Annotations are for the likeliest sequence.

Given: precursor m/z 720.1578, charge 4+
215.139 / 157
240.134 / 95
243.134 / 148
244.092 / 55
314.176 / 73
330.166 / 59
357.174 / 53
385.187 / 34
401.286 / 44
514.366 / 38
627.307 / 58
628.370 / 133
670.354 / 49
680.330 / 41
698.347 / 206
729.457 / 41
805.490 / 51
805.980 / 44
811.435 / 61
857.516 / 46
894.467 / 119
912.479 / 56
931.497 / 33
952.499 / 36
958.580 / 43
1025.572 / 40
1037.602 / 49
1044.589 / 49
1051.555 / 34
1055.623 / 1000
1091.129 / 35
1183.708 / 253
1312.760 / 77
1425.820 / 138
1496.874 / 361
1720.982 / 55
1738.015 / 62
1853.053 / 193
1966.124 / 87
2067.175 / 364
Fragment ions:
m/z 401.286: y3
m/z 514.366: y4
m/z 729.457: y6
m/z 857.516: y8
m/z 958.580: y9
m/z 1055.623: y10
m/z 1183.708: y11
m/z 1312.760: y12
m/z 1425.820: y13
m/z 1496.874: y14
m/z 805.490: y15^2
m/z 1738.015: y16
m/z 1853.053: y17
m/z 1966.124: y18
m/z 2067.175: y19
m/z 243.134: b2
m/z 314.176: b3
m/z 627.307: b7
m/z 698.347: b8
m/z 811.435: b9
m/z 912.479: b10
m/z 1025.572: b11
m/z 1037.602: y10-H2O
m/z 1720.982: y16-NH3
m/z 680.330: b8-H2O
m/z 894.467: b10-H2O
m/z 215.139: a2
m/z 670.354: a8
m/z 244.092: int. DQ
m/z 330.166: int. TLD
m/z 357.174: int. LDQ
Best candidate: IEAAGGQAITLDQLALEKPTGANTLLLR
Conf.: almost certain
Modified residues: none
Formula: C126H217N35O41
Explained intensity: 89%
Protein's organism: Sordaria macrospora
Observed mass: 2876.602 Da
Residues whose order the peaks leave open: I1-E2, A4-Q7, G21-A22, N23-T24, L26-R28

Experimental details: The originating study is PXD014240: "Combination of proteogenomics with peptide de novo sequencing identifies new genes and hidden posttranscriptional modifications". Origin (species): Sordaria macrospora. Conditions of this sample: strain: R19027 (wild type); genotype: wild type; genome: PRJNA391581; material: mycelium; time: 7 days; medium: BMM liquid medium; method: trypsin digestion, pH 8. Enzyme: trypsin.